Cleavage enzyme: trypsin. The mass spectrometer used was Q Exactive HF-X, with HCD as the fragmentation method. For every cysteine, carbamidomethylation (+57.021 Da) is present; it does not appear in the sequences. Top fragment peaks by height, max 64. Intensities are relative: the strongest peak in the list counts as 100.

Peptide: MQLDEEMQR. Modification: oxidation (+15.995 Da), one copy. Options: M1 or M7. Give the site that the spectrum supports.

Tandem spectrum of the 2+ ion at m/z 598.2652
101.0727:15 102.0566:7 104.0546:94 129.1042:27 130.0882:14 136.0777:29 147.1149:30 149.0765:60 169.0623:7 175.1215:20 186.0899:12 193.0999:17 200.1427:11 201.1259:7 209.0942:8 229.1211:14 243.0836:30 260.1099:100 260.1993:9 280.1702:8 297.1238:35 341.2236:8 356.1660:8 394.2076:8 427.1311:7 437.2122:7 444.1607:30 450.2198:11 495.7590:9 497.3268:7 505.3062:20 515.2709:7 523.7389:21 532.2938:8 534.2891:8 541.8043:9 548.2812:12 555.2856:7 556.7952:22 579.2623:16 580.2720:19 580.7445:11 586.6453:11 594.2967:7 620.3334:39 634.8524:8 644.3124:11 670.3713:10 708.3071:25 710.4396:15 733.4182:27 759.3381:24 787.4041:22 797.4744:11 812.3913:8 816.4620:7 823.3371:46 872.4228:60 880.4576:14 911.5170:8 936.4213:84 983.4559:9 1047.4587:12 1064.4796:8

The modification is assigned to M7: MQLDEEM[+15.9949]QR. The modification must be on M7, not on M1, to fit b2 at 260.1099, y6 at 823.3371 and y7 at 936.4213.

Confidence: 99%
Peak annotations: y1 (175.1215), y3 (450.2198), y4 (579.2623), y5 (708.3071), y6 (823.3371), y7 (936.4213), y8 (1064.4796), b2 (260.1099), y5-CH4SO (644.3124), y6-CH4SO (759.3381), y7-CH4SO (872.4228), y8-NH3 (1047.4587), y8-H2O^2 (523.7389), b2-NH3 (243.0836), b3-NH3 (356.1660), immonium Q (101.0727), immonium E (102.0566), immonium M (104.0546)
Probably co-isolated: EGQM[+15.9949]LDSGTIK (2+), giving y1 (147.1149), y2 (260.1993), y5 (505.3062), y6 (620.3334), y7 (733.4182), y8 (880.4576)